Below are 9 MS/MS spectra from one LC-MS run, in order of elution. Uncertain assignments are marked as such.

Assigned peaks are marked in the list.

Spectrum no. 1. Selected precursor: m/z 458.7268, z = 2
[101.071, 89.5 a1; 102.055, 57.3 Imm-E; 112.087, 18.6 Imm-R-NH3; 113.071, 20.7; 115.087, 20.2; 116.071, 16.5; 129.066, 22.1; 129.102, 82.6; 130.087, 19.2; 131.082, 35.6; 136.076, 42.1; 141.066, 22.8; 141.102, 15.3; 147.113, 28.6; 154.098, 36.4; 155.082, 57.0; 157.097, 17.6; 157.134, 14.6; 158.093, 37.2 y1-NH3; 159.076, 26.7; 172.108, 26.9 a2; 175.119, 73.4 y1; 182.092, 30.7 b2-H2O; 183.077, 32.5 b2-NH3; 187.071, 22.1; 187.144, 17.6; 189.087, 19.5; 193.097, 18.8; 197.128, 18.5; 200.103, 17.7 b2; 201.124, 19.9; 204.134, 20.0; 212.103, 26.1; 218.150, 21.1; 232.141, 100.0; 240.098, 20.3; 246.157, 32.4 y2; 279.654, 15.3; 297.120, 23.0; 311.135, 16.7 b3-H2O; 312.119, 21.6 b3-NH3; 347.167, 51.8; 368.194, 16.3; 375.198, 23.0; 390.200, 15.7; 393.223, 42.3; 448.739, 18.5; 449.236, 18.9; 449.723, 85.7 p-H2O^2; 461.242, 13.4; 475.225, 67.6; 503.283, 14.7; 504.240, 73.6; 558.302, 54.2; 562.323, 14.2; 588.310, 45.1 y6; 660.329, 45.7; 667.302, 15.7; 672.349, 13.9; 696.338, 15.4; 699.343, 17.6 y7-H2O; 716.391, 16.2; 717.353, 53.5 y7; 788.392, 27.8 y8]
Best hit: QAEAEAAAR
Conf.: 85%
Could also be: other (confidence 15%)
Theoretical neutral mass: 915.4410 Da; Share of listed intensity explained: 34%; Residues the ladder does not order: A4-A7

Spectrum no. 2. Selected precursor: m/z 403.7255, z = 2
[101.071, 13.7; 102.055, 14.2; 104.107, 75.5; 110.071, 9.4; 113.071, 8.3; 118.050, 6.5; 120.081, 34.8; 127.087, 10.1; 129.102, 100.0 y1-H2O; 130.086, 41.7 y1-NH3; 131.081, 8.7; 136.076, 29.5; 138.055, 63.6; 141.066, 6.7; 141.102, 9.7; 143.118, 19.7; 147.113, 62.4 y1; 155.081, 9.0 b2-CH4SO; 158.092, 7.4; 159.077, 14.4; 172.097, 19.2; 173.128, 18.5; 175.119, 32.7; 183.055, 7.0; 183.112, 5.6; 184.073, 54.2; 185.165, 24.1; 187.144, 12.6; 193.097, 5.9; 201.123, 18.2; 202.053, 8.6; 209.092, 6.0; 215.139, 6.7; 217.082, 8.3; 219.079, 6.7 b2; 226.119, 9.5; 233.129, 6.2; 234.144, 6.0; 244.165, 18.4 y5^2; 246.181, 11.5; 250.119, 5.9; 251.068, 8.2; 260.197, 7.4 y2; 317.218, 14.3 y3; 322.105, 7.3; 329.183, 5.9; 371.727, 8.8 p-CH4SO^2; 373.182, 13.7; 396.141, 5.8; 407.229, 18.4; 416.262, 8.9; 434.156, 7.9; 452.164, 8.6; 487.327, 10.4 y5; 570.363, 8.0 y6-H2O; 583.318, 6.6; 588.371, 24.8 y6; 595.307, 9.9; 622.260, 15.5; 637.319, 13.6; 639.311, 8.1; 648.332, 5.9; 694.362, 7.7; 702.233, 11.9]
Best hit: AM(ox)TGLGLK
Conf.: 80%
Could also be: other (confidence 20%)

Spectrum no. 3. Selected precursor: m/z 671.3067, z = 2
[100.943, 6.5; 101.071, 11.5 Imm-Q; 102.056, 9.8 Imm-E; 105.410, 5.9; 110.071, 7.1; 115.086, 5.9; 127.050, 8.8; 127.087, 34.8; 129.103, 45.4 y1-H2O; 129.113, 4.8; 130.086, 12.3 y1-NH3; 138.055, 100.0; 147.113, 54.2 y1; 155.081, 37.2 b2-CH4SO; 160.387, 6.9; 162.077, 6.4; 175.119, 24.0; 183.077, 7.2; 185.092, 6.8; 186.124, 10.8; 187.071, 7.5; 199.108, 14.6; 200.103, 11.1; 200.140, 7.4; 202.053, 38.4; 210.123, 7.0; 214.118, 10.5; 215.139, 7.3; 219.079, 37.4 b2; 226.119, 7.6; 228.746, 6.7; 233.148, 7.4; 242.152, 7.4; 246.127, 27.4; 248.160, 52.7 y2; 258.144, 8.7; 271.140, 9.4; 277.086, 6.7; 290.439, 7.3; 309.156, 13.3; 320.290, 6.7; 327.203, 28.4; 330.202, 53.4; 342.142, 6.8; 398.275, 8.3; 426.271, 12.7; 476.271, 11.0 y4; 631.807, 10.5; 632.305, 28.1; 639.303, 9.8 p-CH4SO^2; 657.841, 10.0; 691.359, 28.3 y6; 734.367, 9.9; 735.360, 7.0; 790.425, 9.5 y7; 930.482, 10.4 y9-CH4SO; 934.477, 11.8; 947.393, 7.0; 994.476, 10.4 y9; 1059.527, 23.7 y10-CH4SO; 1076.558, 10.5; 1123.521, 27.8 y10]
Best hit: AM(ox)EGM(ox)VSQLDTK
Conf.: 85%
Could also be: other (confidence 15%)
Theoretical neutral mass: 1340.5952 Da; Share of listed intensity explained: 37%; Residues the ladder does not order: A1-M2, G4-M5, S7-Q8, L9-D10

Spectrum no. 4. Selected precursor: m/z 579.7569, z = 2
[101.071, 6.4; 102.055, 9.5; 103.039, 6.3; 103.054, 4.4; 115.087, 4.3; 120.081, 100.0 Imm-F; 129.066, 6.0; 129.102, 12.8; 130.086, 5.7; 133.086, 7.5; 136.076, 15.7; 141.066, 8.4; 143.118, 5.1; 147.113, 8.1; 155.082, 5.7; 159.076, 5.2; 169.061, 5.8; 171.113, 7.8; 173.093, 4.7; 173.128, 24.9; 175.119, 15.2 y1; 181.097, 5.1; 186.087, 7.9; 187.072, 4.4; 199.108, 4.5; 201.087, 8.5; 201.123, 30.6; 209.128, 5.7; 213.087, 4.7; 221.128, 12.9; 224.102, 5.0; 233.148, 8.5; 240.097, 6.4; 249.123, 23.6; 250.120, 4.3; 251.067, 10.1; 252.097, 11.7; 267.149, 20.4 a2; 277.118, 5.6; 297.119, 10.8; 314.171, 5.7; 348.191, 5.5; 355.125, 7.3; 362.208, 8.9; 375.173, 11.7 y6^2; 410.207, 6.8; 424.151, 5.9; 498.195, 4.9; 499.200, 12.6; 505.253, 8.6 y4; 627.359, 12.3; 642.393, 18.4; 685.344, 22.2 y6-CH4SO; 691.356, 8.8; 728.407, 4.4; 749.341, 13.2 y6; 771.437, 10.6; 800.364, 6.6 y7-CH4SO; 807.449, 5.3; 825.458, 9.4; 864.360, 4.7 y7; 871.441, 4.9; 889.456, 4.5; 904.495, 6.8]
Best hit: FFDPM(ox)GLC(cam)R
Conf.: 65%
Could also be: other (confidence 35%)

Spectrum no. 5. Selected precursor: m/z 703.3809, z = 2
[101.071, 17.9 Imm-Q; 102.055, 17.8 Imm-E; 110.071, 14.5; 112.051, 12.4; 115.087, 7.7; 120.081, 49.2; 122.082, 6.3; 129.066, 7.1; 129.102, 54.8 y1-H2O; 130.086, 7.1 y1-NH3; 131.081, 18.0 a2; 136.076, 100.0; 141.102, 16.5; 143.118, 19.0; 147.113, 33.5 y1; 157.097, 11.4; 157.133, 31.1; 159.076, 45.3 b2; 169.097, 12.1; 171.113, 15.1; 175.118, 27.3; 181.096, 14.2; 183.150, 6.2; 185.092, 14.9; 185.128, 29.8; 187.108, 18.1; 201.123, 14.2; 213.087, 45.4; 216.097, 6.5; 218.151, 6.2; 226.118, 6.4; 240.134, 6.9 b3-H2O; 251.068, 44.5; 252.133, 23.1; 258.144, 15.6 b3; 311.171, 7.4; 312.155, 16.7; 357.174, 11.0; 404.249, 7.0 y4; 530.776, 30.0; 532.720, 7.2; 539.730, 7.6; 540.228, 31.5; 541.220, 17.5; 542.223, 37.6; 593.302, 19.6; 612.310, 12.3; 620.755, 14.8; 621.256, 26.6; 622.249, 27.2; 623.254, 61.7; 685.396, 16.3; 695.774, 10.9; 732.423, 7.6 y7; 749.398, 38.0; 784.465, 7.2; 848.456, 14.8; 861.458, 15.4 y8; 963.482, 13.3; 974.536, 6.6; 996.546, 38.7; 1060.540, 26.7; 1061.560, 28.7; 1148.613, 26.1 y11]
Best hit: SAVSSLESQLGTVK
Conf.: 90%
Could also be: -
Theoretical neutral mass: 1404.7460 Da; Share of listed intensity explained: 20%; Residues the ladder does not order: S1-A2, S4-L6, S8-L10, G11-V13

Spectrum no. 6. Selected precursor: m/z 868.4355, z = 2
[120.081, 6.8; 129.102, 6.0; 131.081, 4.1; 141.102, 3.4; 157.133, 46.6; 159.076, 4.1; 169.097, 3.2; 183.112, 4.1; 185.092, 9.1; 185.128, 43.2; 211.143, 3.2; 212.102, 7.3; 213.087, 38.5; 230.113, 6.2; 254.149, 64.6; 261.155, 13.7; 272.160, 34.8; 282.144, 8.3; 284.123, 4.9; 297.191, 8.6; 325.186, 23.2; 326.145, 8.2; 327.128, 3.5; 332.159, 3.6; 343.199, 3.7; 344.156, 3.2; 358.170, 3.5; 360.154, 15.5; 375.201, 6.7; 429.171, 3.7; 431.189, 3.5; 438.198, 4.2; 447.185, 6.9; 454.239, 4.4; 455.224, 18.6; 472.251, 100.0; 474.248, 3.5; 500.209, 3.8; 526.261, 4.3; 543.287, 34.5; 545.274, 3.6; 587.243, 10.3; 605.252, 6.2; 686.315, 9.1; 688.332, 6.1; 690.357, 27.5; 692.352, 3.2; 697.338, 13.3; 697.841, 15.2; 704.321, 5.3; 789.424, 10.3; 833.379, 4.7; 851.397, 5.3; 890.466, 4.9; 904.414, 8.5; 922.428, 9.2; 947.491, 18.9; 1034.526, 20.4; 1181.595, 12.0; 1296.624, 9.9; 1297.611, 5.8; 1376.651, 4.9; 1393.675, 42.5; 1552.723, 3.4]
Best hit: no peptide assigned

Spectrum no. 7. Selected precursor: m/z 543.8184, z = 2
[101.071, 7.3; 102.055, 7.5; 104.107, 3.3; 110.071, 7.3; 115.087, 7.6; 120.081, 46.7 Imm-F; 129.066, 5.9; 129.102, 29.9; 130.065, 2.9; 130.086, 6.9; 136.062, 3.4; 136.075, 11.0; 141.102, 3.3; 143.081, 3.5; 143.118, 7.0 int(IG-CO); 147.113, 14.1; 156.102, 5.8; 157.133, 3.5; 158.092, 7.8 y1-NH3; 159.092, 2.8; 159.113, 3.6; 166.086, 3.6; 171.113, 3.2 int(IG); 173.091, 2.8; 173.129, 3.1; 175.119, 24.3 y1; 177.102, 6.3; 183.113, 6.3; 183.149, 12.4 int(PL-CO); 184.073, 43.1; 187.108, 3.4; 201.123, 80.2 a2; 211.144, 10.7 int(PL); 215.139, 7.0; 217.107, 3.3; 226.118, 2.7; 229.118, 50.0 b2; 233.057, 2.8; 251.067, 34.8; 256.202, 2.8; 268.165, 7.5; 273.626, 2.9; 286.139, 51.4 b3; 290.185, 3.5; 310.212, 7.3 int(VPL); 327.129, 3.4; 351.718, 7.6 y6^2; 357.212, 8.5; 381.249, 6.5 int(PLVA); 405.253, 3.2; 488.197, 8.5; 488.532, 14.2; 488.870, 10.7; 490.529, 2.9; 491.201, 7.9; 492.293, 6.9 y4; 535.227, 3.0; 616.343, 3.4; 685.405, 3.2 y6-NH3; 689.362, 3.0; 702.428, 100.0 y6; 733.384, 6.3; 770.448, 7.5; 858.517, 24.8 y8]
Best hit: DIGVPLVAFR
Conf.: 60%
Could also be: other (confidence 40%)

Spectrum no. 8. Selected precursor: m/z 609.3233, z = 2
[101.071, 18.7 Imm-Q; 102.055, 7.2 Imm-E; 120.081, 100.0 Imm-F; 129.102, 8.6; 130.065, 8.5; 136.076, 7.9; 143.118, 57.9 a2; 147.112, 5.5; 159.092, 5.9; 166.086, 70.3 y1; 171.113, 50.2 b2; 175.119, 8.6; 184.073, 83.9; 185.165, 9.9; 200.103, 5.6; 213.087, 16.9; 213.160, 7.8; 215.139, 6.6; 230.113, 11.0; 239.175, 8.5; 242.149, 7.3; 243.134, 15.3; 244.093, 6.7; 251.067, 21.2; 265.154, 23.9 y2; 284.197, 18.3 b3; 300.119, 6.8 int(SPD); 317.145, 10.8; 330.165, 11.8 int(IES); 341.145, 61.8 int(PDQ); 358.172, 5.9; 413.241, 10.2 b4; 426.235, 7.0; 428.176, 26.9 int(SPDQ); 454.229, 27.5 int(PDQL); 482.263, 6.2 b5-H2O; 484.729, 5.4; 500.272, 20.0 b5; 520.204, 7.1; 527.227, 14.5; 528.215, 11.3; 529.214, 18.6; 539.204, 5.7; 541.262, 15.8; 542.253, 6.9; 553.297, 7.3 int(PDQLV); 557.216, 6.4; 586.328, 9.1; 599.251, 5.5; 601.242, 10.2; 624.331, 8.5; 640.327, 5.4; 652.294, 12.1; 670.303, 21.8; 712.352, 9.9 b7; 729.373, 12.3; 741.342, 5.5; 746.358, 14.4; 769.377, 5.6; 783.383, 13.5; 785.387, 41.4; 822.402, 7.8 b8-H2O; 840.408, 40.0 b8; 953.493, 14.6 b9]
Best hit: AVIESPDQLVF
Conf.: 98%
Could also be: -
Theoretical neutral mass: 1216.6340 Da; Share of listed intensity explained: 53%; Residues the ladder does not order: A1-V2, P6-D7

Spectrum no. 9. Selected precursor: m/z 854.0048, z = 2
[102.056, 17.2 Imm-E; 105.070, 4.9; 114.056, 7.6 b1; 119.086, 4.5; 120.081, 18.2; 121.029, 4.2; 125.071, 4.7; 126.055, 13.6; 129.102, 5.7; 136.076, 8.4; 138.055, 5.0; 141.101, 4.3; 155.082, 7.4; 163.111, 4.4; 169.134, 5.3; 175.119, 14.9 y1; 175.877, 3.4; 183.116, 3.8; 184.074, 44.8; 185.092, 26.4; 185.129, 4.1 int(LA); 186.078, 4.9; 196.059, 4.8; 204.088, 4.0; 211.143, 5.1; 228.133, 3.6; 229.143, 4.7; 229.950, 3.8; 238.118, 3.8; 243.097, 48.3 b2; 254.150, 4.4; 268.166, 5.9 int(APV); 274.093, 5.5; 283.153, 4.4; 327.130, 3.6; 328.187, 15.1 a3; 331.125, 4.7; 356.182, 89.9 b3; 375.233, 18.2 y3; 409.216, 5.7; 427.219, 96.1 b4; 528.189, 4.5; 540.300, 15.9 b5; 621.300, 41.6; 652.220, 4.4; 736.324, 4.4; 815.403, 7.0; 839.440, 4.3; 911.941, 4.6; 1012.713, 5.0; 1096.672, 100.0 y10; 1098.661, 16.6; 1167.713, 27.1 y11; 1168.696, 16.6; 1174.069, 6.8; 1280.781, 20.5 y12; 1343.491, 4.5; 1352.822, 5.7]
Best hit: (ac)-AELALAPVALLIDSLR
Conf.: 90%
Could also be: -
Theoretical neutral mass: 1705.9978 Da; Share of listed intensity explained: 57%; Residues the ladder does not order: P7-D13, S14-L15

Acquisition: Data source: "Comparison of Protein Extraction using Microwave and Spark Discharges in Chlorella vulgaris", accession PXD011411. Species: Chlorella vulgaris. Pellets bead-homogenised in TRIS/NaCl/TCEP buffer with CHAPS rinse; acetone precipitation, TCEP reduction, iodoacetamide alkylation, trypsin digestion, C18 stage-tip desalting; nano-LC reversed-phase C18 245 min gradient on Q Exactive, DDA Top10 HCD, label-free. The sample: material: whole cells; treatment: spark discharge; extract: pellet; time: directly processed. Proteins were proteolysed with trypsin. Precursors were fragmented using HCD; instrument: Q Exactive.